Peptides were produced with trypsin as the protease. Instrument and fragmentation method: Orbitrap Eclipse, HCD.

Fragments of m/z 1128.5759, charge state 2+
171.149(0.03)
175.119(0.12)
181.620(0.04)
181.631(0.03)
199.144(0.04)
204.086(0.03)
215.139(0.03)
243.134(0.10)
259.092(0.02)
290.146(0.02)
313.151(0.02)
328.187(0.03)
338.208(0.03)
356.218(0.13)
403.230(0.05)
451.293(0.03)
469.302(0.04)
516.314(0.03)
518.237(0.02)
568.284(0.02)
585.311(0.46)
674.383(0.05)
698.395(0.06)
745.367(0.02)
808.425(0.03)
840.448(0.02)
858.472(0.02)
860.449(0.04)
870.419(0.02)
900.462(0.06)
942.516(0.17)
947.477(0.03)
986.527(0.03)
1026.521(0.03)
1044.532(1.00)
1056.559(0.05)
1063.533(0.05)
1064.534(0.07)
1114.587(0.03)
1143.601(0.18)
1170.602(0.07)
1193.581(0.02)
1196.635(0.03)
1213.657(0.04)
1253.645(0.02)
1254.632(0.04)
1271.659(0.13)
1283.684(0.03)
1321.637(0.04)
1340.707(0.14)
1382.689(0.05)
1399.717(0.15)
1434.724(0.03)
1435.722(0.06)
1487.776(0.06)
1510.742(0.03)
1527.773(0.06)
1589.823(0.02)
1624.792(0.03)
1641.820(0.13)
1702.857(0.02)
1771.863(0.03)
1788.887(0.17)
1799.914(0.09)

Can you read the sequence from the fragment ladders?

The 2+ precursor ion, m/z 1128.5759, has neutral mass 2255.137 Da.

Starting from water plus a proton (19.018), the y series reads from the C-terminus:
y1 175.119: +156.101 = R
y 585.311: +410.192 = a gap, not read here
y 698.395: +113.084 = L/I
y 942.516: +244.121 = a gap, perhaps F + P, or L/I + M
y 1056.559: +114.043 = N
y 1170.602: +114.043 = N
y 1283.684: +113.082 = L/I
y 1340.707: +57.023 = G
y 1487.776: +147.069 = F
y 1702.857: +215.081 = a gap, perhaps N + T, or Q + S
y 1799.914: +97.057 = P
The gap from the last y ion to the whole peptide (MH+) is 456.23, which corresponds to a gap, not read here

b series, reading in from the N-terminus, initial value a proton (1.007):
b2 199.144: +198.137 = tentatively V + V
b3 328.187: +129.043 = E

Across the two ladders, b 328.187 to the complement of y 1799.914: 129.05 = E

That gives <198.137>EEP<215.081>FGLNN<244.121>L<410.192>R; these steps do not settle the rest. I and L are not distinguished.

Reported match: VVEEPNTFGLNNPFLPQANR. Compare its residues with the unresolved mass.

- VV: calculated 198.137, observed 198.137
- NT: calculated 215.091, observed 215.081
- PF: calculated 244.121, observed 244.121
- PQAN: calculated 410.191, observed 410.192
Whole peptide: calculated 2255.133 Da, measured 2255.137.

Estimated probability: 99%
Interpreted peaks: 171.15 is a2+ | 175.12 is y1+ | 199.14 is b2+ | 313.15 is int(PNT) | 328.19 is b3+ | 568.28 is y5-NH3+ | 585.31 is y5+ | 698.40 is y6+ | 900.46 is y16++ | 942.52 is y8+ | 1056.56 is y9+ | 1170.60 is y10+ | 1283.68 is y11+ | 1340.71 is y12+ | 1487.78 is y13+ | 1702.86 is y15+ | 1799.91 is y16+